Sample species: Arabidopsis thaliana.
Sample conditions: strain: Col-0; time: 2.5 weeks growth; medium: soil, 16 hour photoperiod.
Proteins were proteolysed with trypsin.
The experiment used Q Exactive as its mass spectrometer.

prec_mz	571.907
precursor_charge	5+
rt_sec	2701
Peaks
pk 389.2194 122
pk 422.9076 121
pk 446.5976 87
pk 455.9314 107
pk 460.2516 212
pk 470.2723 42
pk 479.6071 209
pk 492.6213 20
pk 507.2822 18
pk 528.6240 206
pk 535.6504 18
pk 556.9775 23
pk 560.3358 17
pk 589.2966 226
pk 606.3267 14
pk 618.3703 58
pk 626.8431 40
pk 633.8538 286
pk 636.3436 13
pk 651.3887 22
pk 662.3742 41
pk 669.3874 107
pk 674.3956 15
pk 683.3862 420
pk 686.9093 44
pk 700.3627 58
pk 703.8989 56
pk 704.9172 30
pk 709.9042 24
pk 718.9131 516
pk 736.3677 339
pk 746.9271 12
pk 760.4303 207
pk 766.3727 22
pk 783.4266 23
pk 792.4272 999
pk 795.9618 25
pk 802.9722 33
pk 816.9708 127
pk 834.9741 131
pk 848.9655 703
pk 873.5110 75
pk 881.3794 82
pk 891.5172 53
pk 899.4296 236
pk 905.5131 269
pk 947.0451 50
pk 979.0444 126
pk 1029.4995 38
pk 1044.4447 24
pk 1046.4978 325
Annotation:
y4	389.2194
y5	460.2516
y6	589.2966
y7	736.3677
y8	899.4296
y9	1046.4978
b10++	560.3358
b11++	633.8538
b11+++	422.9076
b12++	683.3862
b12+++	455.9314
b13++	718.9131
b13+++	479.6071
b14++	792.4272
b14+++	528.6240
b15++	848.9655
b16++	905.5131
b17++	979.0444
b6-H2O	674.3956
b13-H2O++	709.9042
b14-H2O++	783.4266
ID: LAEIKHSRLAM(ox)VAM(ox)LIFYFEAGQGK (almost certain, 99%)
Calculated monoisotopic mass: 2854.4874 Da | Share of listed intensity explained: 78% | Backbone bonds with an ion: 12 of 24 | Neutral mass: 2854.499 Da